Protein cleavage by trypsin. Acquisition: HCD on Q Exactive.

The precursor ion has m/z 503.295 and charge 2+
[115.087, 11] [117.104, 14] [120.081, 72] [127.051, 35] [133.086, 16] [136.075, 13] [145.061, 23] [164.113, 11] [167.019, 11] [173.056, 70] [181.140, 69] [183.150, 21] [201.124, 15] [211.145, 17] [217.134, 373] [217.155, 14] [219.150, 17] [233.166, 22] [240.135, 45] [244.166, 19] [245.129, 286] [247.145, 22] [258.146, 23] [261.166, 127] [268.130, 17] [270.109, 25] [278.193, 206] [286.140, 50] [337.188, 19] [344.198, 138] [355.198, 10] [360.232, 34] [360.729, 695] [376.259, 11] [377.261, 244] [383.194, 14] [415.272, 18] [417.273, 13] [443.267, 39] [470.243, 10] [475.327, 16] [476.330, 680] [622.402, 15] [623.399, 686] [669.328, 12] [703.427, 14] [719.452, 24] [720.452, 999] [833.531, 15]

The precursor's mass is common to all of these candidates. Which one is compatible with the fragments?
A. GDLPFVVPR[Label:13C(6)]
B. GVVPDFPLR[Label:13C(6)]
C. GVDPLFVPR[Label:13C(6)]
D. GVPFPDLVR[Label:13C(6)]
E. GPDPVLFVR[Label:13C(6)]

Choice A (GDLPFVVPR[Label:13C(6)]). Match counts for b and y ions: 12 for A, 1 for B, 3 for C, 1 for D and 2 for E.

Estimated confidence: near certain, 99%
Ion assignments:
m/z 720.452: y6
m/z 360.729: y6^2+
m/z 623.399: y5
m/z 476.330: y4
m/z 217.134: internal PF-28
m/z 245.129: internal PF
m/z 377.261: y3
m/z 278.193: y2
m/z 344.198: internal PFV
m/z 261.166: y2-17
m/z 120.081: immonium F
m/z 173.056: b2
m/z 181.140: y1
m/z 286.140: b3
m/z 443.267: internal PFVV
m/z 360.232: y3-17
m/z 145.061: a2
m/z 258.146: a3
m/z 247.145: internal FV
m/z 183.150: internal LP-28
m/z 219.150: internal FV-28
m/z 211.145: internal LP
m/z 268.130: b3-18
m/z 833.531: y7
m/z 383.194: b4
m/z 703.427: y6-17
m/z 417.273: y7^2+
m/z 164.113: y1-17
m/z 355.198: a4